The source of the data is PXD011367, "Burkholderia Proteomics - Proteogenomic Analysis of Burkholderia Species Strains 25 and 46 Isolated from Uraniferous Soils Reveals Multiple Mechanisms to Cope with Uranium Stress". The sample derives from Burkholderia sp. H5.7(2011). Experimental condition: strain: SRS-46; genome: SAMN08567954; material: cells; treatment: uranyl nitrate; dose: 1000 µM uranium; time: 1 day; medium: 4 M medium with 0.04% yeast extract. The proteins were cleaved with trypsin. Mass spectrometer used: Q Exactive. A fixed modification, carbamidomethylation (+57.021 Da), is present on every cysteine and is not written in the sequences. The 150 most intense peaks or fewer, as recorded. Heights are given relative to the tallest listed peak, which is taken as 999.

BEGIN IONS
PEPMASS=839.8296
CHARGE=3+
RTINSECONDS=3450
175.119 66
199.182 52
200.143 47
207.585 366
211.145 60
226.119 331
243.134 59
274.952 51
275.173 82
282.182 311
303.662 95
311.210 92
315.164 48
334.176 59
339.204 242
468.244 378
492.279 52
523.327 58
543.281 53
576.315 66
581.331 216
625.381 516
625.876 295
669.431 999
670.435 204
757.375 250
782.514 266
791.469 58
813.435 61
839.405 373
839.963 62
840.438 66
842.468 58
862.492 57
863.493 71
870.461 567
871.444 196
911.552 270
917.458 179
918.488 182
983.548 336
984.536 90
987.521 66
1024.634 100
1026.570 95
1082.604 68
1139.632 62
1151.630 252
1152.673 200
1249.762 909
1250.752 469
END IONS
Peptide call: LGVSGEDVLLVSVPGALEIPLALQK
Match confidence: fairly high
Theoretical neutral mass: 2516.4465 Da
Precursor error: +8.1 ppm
Backbone bonds with an ion: 11 of 24
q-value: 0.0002
Neutral mass: 2516.467 Da
Peaks accounted for:
| m/z | ion |
|---|---|
| 211.145 | int. IP |
| 226.119 | int. PGA |
| 243.134 | int. LE |
| 275.173 | y2 |
| 282.182 | int. PLA |
| 339.204 | b4-H2O |
| 468.244 | int. PGALE |
| 523.327 | int. PLALQ |
| 543.281 | b6 |
| 581.331 | int. PGALEI |
| 625.381 | y12++ |
| 669.431 | y6 |
| 670.435 | y6 iso1 |
| 757.375 | b8 |
| 782.514 | y7 |
| 842.468 | a9 |
| 870.461 | b9 |
| 911.552 | y8 |
| 983.548 | b10 |
| 1024.634 | y9 |
| 1082.604 | b11 |
| 1151.630 | b12-H2O |
| 1249.762 | y12 |